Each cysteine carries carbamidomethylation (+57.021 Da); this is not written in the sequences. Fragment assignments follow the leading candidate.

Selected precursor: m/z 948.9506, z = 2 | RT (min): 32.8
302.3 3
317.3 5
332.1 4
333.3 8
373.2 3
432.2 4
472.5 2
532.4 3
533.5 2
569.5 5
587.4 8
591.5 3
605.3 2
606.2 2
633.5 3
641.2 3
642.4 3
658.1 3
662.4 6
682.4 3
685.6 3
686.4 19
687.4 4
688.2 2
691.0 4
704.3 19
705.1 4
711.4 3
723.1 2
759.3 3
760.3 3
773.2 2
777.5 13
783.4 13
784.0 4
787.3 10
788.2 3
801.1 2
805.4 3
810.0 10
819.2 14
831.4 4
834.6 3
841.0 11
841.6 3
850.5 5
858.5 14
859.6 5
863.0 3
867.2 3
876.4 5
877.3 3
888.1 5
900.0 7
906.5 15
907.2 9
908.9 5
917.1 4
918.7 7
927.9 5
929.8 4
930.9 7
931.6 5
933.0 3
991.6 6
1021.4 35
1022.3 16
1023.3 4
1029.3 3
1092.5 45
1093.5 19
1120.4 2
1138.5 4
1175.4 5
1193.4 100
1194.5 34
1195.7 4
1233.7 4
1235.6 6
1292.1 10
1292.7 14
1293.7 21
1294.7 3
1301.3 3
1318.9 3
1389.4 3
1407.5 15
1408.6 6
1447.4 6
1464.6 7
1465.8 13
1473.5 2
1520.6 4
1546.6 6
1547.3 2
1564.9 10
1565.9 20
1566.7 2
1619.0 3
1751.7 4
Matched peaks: 1193.4 y10, 1092.5 y9, 1021.4 y8, 1194.5 y10 M+1, 1565.9 y14, 704.3 b7, 1093.5 y9 M+1, 686.4 b7-H2O, 1022.3 y8 M+1, 906.5 y7, 1407.5 y12, 1292.7 y11, 819.2 y15(2+), 858.5 b9-H2O, 783.4 y14(2+), 1465.8 b14, 777.5 y6, 787.3 b8-H2O, 1564.9 b15, 810.0 y15-H2O(2+), 587.4 b6-H2O, 333.3 y2, 1464.6 y13, 662.4 y5, 1546.6 b15-H2O, 1408.6 y12 M+1, 1235.6 b12, 991.6 b10, 876.4 b9, 859.6 b9-H2O M+1, 687.4 b7-H2O M+1, 332.1 b3, 432.2 y3, 805.4 b8, 788.2 b8-H2O M+1, 760.3 y6-NH3, 877.3 b9 M+1, 605.3 b6
Candidate sequences:
  FLATGDVTADEDETVWK, 0.99
Modifications: none
Elemental formula: C84H125N19O31
Calculated monoisotopic mass: 1895.8789 Da
Precursor error: +4.1 ppm
Intensity explained: 68%
Bond coverage: 13 of 16
Source protein: Aminopeptidase (Tb11.02.1070, Q386F5)
Residues: 487-503
Protein's organism: Trypanosoma brucei

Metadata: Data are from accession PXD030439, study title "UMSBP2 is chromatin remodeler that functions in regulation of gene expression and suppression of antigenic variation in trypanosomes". Derived from Trypanosoma brucei. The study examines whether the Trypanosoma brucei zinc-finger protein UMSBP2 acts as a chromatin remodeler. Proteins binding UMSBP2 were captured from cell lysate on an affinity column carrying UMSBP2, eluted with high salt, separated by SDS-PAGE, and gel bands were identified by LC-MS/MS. The sample: material: cell lysate; treatment: affinity pull-down with TbUMSBP2 bait; extract: high-salt eluate, SDS-PAGE gel band, tryptic digest. Digestion was done with trypsin. Recorded with CID fragmentation (instrument: LTQ Orbitrap). Fragment tolerance: 0.5 m/z.